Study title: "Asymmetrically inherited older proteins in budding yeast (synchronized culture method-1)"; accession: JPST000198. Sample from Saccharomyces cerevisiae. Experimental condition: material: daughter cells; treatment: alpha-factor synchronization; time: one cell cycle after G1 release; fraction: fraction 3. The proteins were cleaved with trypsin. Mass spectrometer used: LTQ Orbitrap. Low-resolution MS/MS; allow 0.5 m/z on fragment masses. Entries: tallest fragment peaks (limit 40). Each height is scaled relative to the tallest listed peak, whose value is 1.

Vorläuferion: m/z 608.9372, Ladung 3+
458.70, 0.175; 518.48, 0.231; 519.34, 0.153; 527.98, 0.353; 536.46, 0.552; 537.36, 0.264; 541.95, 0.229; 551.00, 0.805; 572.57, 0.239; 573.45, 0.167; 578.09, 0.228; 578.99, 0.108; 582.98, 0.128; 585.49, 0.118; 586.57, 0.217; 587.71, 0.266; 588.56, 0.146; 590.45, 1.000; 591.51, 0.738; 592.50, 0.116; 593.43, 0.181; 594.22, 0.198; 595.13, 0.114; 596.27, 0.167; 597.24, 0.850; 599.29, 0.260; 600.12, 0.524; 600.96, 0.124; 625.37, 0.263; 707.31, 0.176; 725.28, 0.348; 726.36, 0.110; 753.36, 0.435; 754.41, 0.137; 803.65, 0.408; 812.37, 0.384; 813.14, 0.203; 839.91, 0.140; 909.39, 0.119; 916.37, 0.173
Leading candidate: SNPHDSSPSYQDDLEK(+6.02), 0.90
Mods: a heavy SILAC label on K16
Formula: C69[13C]6H111N21O32
Monoisotopic mass: 1823.7905 Da
Precursor error: -0.4 ppm
Protein's organism: Saccharomyces cerevisiae
Neutral mass: 1823.790 Da
Fragment annotation: 625.37 y5, 753.36 y6, 916.37 y7, 551.00 y9^2, 594.22 y10^2, 812.37 y14^2, 725.28 b7, 909.39 b9, 726.36 b7+i, 754.41 y6+i